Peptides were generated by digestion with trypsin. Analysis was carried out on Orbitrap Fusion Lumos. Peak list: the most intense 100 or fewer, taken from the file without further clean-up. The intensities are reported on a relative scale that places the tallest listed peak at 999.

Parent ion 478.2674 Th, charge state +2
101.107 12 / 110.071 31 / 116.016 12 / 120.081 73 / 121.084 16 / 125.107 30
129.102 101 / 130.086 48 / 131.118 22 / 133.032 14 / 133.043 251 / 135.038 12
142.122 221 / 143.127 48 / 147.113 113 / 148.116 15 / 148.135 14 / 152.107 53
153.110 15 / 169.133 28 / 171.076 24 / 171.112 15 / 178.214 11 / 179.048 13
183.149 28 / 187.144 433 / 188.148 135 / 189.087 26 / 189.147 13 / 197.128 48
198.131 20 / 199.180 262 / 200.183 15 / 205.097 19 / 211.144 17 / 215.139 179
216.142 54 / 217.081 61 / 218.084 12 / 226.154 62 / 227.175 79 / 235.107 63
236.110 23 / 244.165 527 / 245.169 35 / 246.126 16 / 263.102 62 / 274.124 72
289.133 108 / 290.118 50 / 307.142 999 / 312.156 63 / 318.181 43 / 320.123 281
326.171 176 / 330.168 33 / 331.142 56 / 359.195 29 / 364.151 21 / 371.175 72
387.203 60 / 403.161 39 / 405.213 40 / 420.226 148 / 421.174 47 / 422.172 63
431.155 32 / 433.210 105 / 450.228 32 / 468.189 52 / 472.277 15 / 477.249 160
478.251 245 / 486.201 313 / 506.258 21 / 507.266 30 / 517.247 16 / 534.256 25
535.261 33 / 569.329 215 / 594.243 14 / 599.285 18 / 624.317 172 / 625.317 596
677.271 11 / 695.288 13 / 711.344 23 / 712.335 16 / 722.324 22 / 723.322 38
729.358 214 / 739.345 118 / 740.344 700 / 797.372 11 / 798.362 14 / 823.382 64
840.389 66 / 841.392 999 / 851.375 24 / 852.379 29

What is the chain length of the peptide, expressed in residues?
Number of residues: 8.

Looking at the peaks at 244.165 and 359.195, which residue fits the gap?
The peaks are 115.030 apart, matching aspartate (D) with residue mass 115.027.

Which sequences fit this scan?
#1 ILC(+57.02)PLDPK - 99%

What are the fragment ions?
K immonium 101.107; y1-H2O 129.102; y1-NH3 130.086; C(cam) immonium 133.043; y1 147.113; y1 isotope 148.116; a2 199.180; a2 isotope 200.183; y2-H2O 226.154; b2 227.175; y2 244.165; y2 isotope 245.169; y3 359.195; b3 387.203; y4 472.277; y5 569.329; y6-H2O 711.344; y6-NH3 712.335; y6 729.358